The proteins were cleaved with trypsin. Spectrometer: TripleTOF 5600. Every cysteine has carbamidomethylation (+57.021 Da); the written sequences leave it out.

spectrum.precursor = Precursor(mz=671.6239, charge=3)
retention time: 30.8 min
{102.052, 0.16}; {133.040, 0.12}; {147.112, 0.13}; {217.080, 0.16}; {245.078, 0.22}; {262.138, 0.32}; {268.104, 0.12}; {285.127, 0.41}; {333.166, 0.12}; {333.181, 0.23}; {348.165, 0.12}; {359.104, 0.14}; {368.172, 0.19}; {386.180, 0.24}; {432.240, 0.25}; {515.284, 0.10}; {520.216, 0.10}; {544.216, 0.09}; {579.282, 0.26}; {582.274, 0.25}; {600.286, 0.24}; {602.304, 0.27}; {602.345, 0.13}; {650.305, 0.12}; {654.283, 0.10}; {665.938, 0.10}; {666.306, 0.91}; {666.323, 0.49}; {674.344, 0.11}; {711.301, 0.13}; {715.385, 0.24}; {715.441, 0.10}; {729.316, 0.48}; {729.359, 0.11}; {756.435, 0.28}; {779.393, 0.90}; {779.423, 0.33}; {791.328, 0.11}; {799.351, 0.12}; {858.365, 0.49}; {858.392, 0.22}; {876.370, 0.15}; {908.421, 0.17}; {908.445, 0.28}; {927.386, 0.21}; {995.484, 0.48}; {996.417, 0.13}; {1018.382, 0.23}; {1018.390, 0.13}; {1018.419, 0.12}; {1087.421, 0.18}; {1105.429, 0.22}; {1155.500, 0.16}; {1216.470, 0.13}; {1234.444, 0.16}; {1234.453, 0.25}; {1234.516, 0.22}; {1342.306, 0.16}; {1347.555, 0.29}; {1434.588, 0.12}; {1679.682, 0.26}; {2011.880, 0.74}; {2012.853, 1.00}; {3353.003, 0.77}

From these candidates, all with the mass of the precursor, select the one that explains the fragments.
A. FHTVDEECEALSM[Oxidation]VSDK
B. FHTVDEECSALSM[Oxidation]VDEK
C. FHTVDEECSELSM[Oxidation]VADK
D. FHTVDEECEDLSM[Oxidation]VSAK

FHTVDEECSELSM[Oxidation]VADK, choice C. Tally of matched b and y ions: 10 for A, 10 for B, 21 for C and 8 for D.

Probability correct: 99%
Peak assignments: [(2012.853, "precursor"), (666.306, "y6"), (779.393, "y7"), (858.365, "b7"), (729.316, "b6"), (995.484, "y9"), (262.138, "y2"), (1347.555, "b11"), (908.445, "y8"), (579.282, "y5"), (1234.453, "b10"), (432.240, "y4"), (582.274, "b5-H2O"), (386.180, "b3"), (600.286, "b5"), (333.181, "y3"), (1105.429, "b9"), (245.078, "int(DE)"), (368.172, "b3-H2O"), (1087.421, "b9-H2O"), (1155.500, "y10"), (876.370, "b15²⁺"), (1216.470, "b10-H2O"), (711.301, "b6-H2O"), (147.112, "y1"), (1018.390, "b8"), (1434.588, "b12"), (791.328, "b13²⁺"), (515.284, "y5-CH4SO"), (665.938, "precursor-NH3³⁺"), (544.216, "b9-H2O²⁺")]